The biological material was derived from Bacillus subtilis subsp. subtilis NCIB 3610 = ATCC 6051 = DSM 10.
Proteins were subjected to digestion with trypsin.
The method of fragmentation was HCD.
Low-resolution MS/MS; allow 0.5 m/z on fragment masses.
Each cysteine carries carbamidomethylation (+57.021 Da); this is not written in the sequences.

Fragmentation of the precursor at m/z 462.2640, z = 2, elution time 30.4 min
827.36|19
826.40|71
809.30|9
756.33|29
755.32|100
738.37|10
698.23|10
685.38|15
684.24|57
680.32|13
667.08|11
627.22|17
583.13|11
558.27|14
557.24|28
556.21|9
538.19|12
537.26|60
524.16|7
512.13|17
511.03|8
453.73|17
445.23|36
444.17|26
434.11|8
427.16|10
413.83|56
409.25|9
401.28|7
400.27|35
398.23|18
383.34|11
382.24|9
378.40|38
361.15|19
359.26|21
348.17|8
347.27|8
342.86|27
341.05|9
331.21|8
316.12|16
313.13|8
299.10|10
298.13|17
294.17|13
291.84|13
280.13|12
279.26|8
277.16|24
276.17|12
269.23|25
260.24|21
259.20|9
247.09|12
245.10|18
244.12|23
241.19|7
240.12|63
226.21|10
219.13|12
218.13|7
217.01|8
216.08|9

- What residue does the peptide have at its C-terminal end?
  K (lysine).

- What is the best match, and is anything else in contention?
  {"PAAFHRPK": "firm"}

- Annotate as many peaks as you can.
  * 240.12 = b3
* 244.12 = y2
* 269.23 = y4++
* 342.86 = y5++
* 378.40 = y6++
* 382.24 = y3-H2O
* 400.27 = y3
* 401.28 = y3 isotope
* 413.83 = y7++
* 524.16 = b5
* 537.26 = y4
* 538.19 = y4 isotope
* 680.32 = b6
* 684.24 = y5
* 685.38 = y5 isotope
* 738.37 = y6-NH3
* 755.32 = y6
* 756.33 = y6 isotope
* 826.40 = y7
* 827.36 = y7 isotope